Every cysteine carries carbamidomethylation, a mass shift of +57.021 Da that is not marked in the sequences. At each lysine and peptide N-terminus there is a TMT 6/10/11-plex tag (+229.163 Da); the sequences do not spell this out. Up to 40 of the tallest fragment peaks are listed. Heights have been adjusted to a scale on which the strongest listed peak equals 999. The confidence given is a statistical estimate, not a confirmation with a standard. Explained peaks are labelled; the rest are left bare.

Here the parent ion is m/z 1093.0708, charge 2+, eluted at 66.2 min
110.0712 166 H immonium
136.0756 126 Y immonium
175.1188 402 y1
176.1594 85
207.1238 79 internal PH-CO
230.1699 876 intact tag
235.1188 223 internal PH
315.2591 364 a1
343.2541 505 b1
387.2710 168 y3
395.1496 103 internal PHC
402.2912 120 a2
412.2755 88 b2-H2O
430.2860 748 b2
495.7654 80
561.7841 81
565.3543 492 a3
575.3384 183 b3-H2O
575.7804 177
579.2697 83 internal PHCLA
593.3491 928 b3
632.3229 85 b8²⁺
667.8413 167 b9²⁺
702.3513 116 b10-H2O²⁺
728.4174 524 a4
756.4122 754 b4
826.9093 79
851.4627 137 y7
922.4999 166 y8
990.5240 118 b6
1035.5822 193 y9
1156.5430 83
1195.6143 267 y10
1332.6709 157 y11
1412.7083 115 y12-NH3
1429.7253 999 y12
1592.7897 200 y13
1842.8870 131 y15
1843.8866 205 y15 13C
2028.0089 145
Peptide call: LSYYPHCLASFTELVR (very strong)
Calculated mass: 2184.1241 Da
Bond coverage: 11 of 15
From protein: Glycine N-methyltransferase (Gnmt, Q9QXF8)
Residues: 241-256
Measured neutral mass: 2184.127 Da

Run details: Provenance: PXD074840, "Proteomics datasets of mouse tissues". The sample was sourced from Mus musculus. Sample details: strain: C57BL/6N; sex: male and female mixed in TMT set. Proteolysis was carried out with trypsin. Instrument: Orbitrap Exploris 240 (fragmentation by HCD).